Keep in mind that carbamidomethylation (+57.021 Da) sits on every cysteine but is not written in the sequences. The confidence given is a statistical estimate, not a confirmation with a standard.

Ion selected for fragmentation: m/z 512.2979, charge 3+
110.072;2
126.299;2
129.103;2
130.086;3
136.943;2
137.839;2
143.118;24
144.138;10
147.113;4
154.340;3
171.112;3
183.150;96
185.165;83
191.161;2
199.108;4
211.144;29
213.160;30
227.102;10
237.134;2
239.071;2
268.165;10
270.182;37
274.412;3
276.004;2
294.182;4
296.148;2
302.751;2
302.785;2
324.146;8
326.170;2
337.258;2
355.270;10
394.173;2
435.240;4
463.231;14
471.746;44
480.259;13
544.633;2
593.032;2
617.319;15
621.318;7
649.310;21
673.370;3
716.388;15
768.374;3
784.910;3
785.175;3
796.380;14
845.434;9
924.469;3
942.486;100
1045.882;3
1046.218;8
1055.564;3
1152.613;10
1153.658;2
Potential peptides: {"LVGIPLPEVHWFK": "99%"}
Modified residues: none
Calculated mass: 1533.8708 Da
Share of listed intensity explained: 88%
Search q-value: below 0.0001
Protein match: Protein Obscurin (Obsc, A8DYP0)
Position in protein: 3090-3102
Organism: Drosophila melanogaster
Assigned peaks:
110.072 imm H
129.103 y1-H2O
130.086 y1-NH3
143.118 internal GI-CO
147.113 y1
171.112 internal GI
183.150 internal IP-CO
185.165 a2
199.108 internal PE-CO
211.144 internal IP
213.160 b2
227.102 internal PE
237.134 internal VH
268.165 internal GIP
270.182 b3
294.182 y2
296.148 internal HW-CO
324.146 internal HW
326.170 internal PEV
463.231 y3-NH3
471.746 y7(2+)
480.259 y3
617.319 y4
649.310 internal PEVHW
673.370 internal PLPEVH
716.388 y5
796.380 internal PEVHWF
845.434 y6
924.469 y7-H2O
942.486 y7
1055.564 y8
1152.613 y9

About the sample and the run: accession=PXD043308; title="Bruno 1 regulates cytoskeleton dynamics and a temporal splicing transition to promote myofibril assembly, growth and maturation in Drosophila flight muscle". Organism: Drosophila melanogaster. Recorded for this sample: material: flight muscle. The peptides result from digestion with trypsin. Tandem mass spectra were obtained on Q Exactive HF by means of HCD fragmentation.